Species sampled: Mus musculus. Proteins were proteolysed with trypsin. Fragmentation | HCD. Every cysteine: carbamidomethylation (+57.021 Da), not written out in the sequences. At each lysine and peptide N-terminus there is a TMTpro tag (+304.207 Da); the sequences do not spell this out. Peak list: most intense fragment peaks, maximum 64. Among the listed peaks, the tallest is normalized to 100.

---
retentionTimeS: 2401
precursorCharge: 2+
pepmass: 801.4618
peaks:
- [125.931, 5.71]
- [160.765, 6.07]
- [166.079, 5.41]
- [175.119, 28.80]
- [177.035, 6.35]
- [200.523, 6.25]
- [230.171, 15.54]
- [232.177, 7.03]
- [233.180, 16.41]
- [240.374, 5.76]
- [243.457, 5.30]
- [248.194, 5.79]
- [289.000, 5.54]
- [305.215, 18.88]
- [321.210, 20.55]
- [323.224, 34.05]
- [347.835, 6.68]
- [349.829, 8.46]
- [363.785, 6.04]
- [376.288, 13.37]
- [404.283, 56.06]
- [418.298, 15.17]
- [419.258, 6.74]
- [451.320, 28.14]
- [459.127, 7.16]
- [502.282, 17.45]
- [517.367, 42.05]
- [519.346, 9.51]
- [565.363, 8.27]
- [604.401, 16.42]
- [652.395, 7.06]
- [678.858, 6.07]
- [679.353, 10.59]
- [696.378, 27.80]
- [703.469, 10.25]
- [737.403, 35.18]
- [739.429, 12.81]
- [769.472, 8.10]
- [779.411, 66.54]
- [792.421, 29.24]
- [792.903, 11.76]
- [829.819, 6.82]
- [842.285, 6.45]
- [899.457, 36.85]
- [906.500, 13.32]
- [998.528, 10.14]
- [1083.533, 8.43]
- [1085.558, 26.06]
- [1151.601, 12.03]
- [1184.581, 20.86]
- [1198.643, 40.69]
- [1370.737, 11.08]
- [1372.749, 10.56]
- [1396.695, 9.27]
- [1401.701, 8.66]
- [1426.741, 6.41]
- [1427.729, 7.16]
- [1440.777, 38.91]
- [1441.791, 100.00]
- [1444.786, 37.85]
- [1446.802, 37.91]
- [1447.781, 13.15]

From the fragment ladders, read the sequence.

At charge 2+, a precursor m/z of 801.4618 gives a neutral mass of 1600.909 Da.

Reading from the C-terminal end, the y series starts at water plus a proton (19.018):
y1 451.320: +432.302 = K(+304.21)
y2 565.363: +114.043 = N
y3 652.395: +87.032 = S
y4 739.429: +87.034 = S
y5 899.457: +160.028 = C(+57.02)
y6 998.528: +99.071 = V
y7 1085.558: +87.030 = S
y8 1198.643: +113.085 = L/I
Subtracting the last y ion from MH+: 403.27 = V with the terminal +304.21

The b ladder begins at 1.007 (a proton) and is read from the N-terminus:
b1 404.283: +403.276 = V with the terminal +304.21
b2 517.367: +113.084 = L/I
b3 604.401: +87.034 = S
b4 703.469: +99.068 = V
b ion 1151.601: +448.132 = residues not identified by this step
Last b -> MH+ - H2O (whole peptide): 432.30 = K(+304.21)

Result: VLSVCSSNK, 1600.910 Da (calculated). The steps do not tell L from I, so the letters chosen there are not shown by the ladders.

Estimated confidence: very high
Peak annotations:
| m/z | ion |
|---|---|
| 305.215 | tag ion |
| 376.288 | a1+ |
| 404.283 | b1+ |
| 451.320 | y1+ |
| 517.367 | b2+ |
| 565.363 | y2+ |
| 604.401 | b3+ |
| 652.395 | y3+ |
| 703.469 | b4+ |
| 739.429 | y4+ |
| 899.457 | y5+ |
| 998.528 | y6+ |
| 1085.558 | y7+ |
| 1151.601 | b8+ |
| 1198.643 | y8+ |